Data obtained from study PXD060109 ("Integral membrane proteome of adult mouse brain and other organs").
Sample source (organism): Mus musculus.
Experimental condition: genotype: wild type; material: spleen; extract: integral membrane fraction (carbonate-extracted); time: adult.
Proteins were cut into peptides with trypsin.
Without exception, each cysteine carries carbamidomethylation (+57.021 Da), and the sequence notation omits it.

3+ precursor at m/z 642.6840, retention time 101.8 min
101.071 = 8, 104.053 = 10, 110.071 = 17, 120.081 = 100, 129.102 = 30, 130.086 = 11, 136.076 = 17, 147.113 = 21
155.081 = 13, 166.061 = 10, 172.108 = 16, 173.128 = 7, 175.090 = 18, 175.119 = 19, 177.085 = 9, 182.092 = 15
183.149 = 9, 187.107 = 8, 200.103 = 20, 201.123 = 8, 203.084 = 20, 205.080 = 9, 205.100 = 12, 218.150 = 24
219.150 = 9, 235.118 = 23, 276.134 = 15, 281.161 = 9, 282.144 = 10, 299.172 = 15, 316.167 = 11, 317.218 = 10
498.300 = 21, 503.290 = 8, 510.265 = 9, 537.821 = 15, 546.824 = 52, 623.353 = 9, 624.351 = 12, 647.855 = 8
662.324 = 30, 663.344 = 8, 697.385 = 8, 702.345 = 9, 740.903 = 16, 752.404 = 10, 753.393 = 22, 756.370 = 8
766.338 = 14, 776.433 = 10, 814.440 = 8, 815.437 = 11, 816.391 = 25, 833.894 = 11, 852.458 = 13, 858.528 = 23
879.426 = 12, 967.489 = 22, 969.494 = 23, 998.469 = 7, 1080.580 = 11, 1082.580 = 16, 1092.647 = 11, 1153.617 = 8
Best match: QAVFSVSDPHSEIVLVAK, probability 99%
Modified residues: none | Monoisotopic mass: 1925.0258 Da | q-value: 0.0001 | From protein: Dedicator of cytokinesis protein 10 (Dock10, Q8BZN6) | Precursor neutral mass: 1925.030 Da
Marked peaks:
a1+ 101.071
immonium H 110.071
immonium F 120.081
y1-H2O+ 129.102
y1-NH3+ 130.086
y1+ 147.113
a2+ 172.108
b2-H2O+ 182.092
int SV 187.107
b2+ 200.103
y2-NH3+ 201.123
y2+ 218.150
int PH 235.118
b3-H2O+ 281.161
b3-NH3+ 282.144
b3+ 299.172
y3+ 317.218
y9++ 498.300
y10-H2O++ 537.821
y10++ 546.824
y12++ 647.855
int PHSEIV 663.344
y13++ 697.385
b7-NH3+ 702.345
y14++ 740.903
y15++ 814.440
b8-H2O+ 816.391
y8+ 858.528
y10+ 1092.647